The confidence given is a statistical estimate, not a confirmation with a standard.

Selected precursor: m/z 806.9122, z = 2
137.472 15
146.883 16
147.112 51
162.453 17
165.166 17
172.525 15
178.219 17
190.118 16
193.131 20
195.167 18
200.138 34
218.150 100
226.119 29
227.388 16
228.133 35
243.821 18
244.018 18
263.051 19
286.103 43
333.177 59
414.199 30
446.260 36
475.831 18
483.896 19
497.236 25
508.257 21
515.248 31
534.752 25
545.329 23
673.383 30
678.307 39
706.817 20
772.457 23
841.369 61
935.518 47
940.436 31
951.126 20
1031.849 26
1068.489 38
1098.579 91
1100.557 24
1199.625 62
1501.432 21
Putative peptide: (+26)-SGDKTYYVQVIDAK
Probability: 85%
Modified residues: an acetaldehyde adduct on the N-terminus | Monoisotopic mass: 1611.8144 Da | Mass error: -2.8 ppm | Explained intensity: 68% | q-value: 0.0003 | Protein: Chromosome partitioning protein ParA (Fjoh_4571, A5FB50) | Precursor neutral mass: 1611.810 Da
Fragment matches: y_1 147.112; y_2-H2O 200.138; y_2 218.150; internal-VQ 228.133; b_3 286.103; y_3 333.177; b_4 414.199; y_4 446.260; b_5-H2O 497.236; b_5 515.248; b_9++ 534.752; y_5 545.329; y_6 673.383; b_6 678.307; y_7 772.457; b_7 841.369; y_8 935.518; b_8 940.436; b_9 1068.489; y_9 1098.579; y_10 1199.625

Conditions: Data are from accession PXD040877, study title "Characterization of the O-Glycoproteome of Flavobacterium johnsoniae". Sample organism: Flavobacterium johnsoniae UW101. Recorded for this sample: strain: UW101; extract: SDS-PAGE gel bands, trypsin digest. Proteins were subjected to digestion with trypsin. Recorded on Orbitrap Fusion Lumos.